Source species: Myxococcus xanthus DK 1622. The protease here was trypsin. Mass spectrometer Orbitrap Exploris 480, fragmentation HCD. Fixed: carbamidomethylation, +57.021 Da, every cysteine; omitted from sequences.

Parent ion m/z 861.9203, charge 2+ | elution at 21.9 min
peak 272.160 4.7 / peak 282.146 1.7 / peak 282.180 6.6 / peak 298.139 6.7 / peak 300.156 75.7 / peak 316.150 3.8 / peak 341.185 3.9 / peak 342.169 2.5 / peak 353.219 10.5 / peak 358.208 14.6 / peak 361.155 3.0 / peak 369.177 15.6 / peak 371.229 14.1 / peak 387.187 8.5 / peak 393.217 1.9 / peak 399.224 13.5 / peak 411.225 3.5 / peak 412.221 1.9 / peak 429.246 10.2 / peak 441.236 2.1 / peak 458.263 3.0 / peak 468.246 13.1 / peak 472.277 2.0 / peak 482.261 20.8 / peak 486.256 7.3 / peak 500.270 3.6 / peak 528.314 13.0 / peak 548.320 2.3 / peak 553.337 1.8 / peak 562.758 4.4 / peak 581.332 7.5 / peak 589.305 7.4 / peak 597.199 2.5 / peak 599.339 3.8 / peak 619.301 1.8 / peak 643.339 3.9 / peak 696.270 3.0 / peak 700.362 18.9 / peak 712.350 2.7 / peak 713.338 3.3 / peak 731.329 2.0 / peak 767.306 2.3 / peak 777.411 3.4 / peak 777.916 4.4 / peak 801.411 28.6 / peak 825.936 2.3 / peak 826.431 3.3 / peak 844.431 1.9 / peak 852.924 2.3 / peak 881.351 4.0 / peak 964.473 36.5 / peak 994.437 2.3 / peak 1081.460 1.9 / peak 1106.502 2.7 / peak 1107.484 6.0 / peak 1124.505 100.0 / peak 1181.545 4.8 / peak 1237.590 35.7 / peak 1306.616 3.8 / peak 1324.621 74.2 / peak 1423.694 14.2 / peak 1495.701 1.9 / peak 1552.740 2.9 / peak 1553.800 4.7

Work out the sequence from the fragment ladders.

Given a precursor m/z of 861.9203 and a charge of 2+, the neutral mass equals 1721.826 Da.

y ions read from the C-terminal end; the starting point is water plus a proton (19.018):
y ion 358.208: +339.190 = a stretch that the mass alone does not identify
y ion 429.246: +71.038 = A
y ion 528.314: +99.068 = V
y ion 643.339: +115.025 = D
y ion 700.362: +57.023 = G
y ion 801.411: +101.049 = T
y ion 964.473: +163.062 = Y
y ion 1124.505: +160.032 = C(+57.02)
y ion 1237.590: +113.085 = L/I
y ion 1324.621: +87.031 = S
y ion 1423.694: +99.073 = V
y ion 1552.740: +129.046 = E
MH+ - last y ion: 170.09 = a gap that could be A + V, or G + L/I

b ions in order from the N-terminus, measured from a proton (1.007):
b ion 300.156: +299.149 = a gap that could be L/I + W
b ion 399.224: +99.068 = V
b ion 486.256: +87.032 = S
b ion 599.339: +113.083 = L/I

So far the sequence reads (170.09 Da)EVSLCYTGDVA(339.190 Da), with masses in place of the unread parts. Any L could be I.

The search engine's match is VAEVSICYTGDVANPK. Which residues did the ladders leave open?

170.09 Da is VA, whose residues add up to 170.106.
339.190 Da is NPK, whose residues add up to 339.191.
Calculated mass 1721.829 Da; observed 1721.826 Da.

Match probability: 0.99
Fragment annotation: 1124.505: y10, 300.156: b3, 1324.621: y12, 964.473: y9, 1237.590: y11, 801.411: y8, 700.362: y7, 358.208: y3, 1423.694: y13, 371.229: a4, 399.224: b4, 468.246: b5-H2O, 528.314: y5, 429.246: y4, 387.187: int AEVS, 581.332: b6-H2O, 486.256: b5, 298.139: int EVS-H2O, 1107.484: y10-NH3, 272.160: a3, 562.758: y10(2+), 643.339: y6, 341.185: y3-NH3, 1306.616: y12-H2O, 599.339: b6, 316.150: int EVS, 361.155: int SIC, 458.263: a5, 1552.740: y14, 712.350: y13(2+), 1106.502: y10-H2O, 852.924: parent-H2O(2+), 412.221: y4-NH3, 619.301: y11(2+), 282.146: b3-H2O